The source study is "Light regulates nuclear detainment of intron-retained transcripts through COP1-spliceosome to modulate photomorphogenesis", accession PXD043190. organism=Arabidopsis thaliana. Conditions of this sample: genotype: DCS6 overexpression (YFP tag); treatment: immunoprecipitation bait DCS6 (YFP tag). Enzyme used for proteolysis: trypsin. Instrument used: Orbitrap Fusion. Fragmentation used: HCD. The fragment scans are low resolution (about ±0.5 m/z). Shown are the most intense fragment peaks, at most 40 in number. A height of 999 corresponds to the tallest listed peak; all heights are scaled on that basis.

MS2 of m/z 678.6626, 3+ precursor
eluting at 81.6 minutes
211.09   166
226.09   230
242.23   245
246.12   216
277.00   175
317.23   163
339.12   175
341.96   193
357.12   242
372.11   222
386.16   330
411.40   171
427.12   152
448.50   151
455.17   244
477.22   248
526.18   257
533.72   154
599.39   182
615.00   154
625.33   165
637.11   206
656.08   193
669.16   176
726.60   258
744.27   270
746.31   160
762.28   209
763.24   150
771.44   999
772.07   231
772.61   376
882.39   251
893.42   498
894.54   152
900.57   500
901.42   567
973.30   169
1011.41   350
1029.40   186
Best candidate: ENLFEEMLQEPDEIAVK
How sure: 90%
PTMs: none
Mass error: -0.2 ppm
Explained intensity: 41%
Bonds covered: 7 of 16
Stretches of unproven order: E1-L3, F4-E6, L8-Q9, P11-I14, V16-K17
Assigned peaks: 226.09 b2-H2O, 246.12 y2, 317.23 y3, 339.12 b3-H2O, 357.12 b3, 386.16 y7(2+), 637.11 y11(2+), 744.27 b6-H2O, 762.28 b6, 771.44 y7, 893.42 b7, 894.54 b7 13C, 900.57 y8